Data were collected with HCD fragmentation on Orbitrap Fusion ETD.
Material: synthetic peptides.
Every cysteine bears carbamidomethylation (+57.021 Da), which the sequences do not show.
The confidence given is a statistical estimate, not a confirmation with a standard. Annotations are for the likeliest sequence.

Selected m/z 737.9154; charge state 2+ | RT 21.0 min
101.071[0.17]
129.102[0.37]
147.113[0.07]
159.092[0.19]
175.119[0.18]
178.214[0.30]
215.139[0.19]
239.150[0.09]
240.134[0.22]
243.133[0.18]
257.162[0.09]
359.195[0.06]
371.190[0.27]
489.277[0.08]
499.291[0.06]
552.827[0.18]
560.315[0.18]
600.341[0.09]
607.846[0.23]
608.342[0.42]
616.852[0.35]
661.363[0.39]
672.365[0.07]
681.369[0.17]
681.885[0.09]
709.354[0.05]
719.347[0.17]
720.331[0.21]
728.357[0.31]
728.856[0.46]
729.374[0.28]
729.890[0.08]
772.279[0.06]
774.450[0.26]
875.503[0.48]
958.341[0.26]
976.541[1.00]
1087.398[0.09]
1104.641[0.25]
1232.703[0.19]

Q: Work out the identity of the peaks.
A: 175.119 (y1 +R), 489.277 (y5), 560.315 (y6 +A), 661.363 (y7 +T), 774.450 (y8 +L), 875.503 (y9 +T), 976.541 (y10 +T), 1104.641 (y11 +K), 552.827 (y11++), 1232.703 (y12 +Q), 616.852 (y12++), 681.369 (y13++ +E), 243.133 (b2 +IE), 371.190 (b3 +Q), 499.291 (b4 +K), 600.341 (b5 +T), 257.162 (y2-NH3), 607.846 (y12-H2O++), 608.342 (y12-NH3++), 672.365 (y13-H2O++), 215.139 (a2), 101.071 (imm Q)

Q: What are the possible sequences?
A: IEQKTTLTASAGVR
Match confidence: 0.99
Alternatives: none in contention

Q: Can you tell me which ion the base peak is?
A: m/z 976.541 corresponds to y10, i.e. the last 10 residues (TTLTASAGVR), charge 1+.